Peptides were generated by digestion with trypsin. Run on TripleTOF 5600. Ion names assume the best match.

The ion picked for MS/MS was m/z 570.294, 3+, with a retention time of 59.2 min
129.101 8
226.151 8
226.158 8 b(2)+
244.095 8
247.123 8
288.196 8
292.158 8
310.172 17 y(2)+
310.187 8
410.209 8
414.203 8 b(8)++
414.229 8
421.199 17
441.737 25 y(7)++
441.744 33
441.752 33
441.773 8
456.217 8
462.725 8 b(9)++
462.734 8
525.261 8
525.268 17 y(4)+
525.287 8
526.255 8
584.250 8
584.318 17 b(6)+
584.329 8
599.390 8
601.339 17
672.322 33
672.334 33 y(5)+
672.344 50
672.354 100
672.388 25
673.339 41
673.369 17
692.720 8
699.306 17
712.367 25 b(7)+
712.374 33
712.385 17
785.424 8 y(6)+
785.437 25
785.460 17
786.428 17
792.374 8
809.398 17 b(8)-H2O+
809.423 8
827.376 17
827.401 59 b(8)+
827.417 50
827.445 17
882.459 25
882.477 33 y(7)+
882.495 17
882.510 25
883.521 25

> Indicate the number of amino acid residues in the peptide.
Its length is 15 residues.

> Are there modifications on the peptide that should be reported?
No.

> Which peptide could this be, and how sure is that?
KPGSVDQDPIFSQYK, probability 99%

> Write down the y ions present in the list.
y2, y4, y5, y6 and y7.